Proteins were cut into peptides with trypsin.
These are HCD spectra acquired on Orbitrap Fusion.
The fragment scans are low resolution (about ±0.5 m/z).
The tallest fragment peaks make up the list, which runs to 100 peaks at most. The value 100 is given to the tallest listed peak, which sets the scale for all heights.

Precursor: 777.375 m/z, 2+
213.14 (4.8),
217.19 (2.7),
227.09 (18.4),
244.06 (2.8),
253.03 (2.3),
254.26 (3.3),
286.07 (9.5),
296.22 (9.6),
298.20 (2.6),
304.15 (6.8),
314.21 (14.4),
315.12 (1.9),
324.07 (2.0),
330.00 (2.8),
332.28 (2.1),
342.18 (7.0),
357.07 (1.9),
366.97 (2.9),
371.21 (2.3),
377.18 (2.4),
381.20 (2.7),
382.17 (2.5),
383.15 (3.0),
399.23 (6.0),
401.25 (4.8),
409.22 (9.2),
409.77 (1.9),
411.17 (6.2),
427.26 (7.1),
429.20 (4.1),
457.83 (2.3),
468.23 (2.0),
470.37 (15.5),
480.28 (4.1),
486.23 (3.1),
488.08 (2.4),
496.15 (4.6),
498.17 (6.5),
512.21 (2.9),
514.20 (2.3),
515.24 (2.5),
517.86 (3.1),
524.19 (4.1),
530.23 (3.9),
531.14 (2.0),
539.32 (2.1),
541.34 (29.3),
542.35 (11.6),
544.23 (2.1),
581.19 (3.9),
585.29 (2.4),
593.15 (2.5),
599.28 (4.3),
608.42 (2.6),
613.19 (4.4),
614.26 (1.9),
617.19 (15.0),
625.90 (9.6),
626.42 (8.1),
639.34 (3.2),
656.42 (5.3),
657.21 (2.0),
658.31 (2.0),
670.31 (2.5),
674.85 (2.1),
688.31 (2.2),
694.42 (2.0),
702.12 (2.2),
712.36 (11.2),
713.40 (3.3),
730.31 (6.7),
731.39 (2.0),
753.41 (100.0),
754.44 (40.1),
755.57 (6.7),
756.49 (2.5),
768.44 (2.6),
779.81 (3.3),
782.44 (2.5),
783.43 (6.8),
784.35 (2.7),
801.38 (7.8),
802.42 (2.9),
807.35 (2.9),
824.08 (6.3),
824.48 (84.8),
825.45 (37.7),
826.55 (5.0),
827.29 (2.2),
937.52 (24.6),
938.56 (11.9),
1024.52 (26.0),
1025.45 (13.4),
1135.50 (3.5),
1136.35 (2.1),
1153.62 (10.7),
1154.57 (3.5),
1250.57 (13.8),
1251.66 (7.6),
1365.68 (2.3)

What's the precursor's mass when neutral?
1552.735 Da, obtained as 2 × (m/z − 1.00728).

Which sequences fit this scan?
STDPESIAPDAPRPT - 0.99

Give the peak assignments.
ion	m/z
y2	217.19
b3-H2O	286.07
b3	304.15
y7²⁺	377.18
b4-H2O	383.15
b4	401.25
y4	470.37
b5-H2O	512.21
b5	530.23
y5	541.34
y5+i	542.35
b6-H2O	599.28
b6	617.19
y12²⁺	625.90
y6-NH3	639.34
y6	656.42
b7-H2O	712.36
b7-H2O+i	713.40
b7	730.31
b7+i	731.39
y7	753.41
y7+i	754.44
b8-H2O	783.43
b8-H2O+i	784.35
b8	801.38
b8+i	802.42
y8	824.48
y8+i	825.45
y9	937.52
y9+i	938.56
y10	1024.52
y10+i	1025.45
y11-H2O	1135.50
y11-H2O+i	1136.35
y11	1153.62
y11+i	1154.57
y12	1250.57
y12+i	1251.66
y13	1365.68